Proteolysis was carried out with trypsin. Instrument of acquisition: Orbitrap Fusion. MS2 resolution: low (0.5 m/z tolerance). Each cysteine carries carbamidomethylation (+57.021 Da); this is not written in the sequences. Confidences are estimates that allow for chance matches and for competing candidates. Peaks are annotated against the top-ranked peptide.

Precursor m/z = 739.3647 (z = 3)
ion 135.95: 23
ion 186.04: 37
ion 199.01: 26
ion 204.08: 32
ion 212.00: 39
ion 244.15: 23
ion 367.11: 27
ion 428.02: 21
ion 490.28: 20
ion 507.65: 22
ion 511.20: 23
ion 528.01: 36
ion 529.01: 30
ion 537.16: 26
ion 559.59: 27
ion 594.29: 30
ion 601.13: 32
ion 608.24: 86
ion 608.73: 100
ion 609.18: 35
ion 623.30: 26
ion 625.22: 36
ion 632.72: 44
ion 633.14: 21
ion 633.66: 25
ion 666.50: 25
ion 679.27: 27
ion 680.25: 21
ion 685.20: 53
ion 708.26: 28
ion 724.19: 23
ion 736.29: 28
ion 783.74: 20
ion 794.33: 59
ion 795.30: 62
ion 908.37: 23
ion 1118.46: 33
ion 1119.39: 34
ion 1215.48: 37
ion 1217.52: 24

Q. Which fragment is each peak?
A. 204.08: y2 +GK, 367.11: y3 +Y, 608.24: y5 +QI, 679.27: y6 +A, 794.33: y7 +D, 1118.46: y10 +PNI, 559.59: y10++, 1215.48: y11 +P, 608.73: y11++, 186.04: b2 +AN, 511.20: b5-NH3 or y9++, 135.95: immonium Y

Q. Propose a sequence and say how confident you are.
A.
1. ANTQLQEESPPNIDAQIYGK	high

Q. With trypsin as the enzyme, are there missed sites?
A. Missed sites: 0.